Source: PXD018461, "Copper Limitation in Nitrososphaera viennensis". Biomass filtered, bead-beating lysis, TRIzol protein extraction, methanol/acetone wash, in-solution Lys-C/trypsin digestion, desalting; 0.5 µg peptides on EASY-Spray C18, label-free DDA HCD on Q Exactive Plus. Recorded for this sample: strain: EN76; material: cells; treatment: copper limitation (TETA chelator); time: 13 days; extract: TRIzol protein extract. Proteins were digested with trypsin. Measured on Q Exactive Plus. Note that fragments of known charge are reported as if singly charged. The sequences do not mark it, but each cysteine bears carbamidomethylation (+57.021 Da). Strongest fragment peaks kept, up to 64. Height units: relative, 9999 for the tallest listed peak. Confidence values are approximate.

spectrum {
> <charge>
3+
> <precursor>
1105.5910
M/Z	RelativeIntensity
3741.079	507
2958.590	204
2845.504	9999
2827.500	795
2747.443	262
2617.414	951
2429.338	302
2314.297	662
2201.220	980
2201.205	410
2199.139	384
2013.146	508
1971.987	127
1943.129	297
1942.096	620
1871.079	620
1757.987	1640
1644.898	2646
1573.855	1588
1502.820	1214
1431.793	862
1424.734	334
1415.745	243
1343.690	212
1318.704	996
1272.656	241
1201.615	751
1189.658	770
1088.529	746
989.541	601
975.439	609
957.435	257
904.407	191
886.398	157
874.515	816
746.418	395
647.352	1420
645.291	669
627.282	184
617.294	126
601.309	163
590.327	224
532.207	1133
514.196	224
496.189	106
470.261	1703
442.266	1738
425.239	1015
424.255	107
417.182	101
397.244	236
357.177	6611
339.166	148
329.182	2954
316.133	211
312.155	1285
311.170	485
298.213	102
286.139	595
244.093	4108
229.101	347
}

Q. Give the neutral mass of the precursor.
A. Mass (neutral) 3313.751 Da, computed as (m/z − 1.00728) × 3.

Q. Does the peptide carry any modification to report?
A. Modifications to report: none.

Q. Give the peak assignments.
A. 229.101 is internal-PM, 244.093 is b3, 298.213 is internal-ALI, 316.133 is internal-PMS, 329.182 is y3-NH3, 339.166 is b4-H2O, 357.177 is b4, 417.182 is internal-PMST, 442.266 is a5, 470.261 is b5, 532.207 is internal-PMSTD, 590.327 is y5, 645.291 is internal-PMSTDI, 647.352 is y6, 746.418 is y7, 874.515 is y8, 989.541 is y9, 1189.658 is y11, 1318.704 is y12, 1431.793 is y13, 1502.820 is y14, 1573.855 is y15, 1644.898 is y16, 1757.987 is y17, 1871.079 is y18, 1942.096 is y19, 2013.146 is y20, 2201.220 is y22, 2314.297 is y23, 2429.338 is y24, 2617.414 is y26, 2827.500 is y28-H2O, 2845.504 is y28, 2958.590 is y29

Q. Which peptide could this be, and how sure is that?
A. GDALIPMSTDISTAALIAAAIESIDKVGPFQAK
Confidence: firm

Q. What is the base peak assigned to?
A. At m/z 2845.504 the ion is y28, which denotes the last 28 residues (PMSTDISTAALIAAAIESIDKVGPFQAK), charge 1+.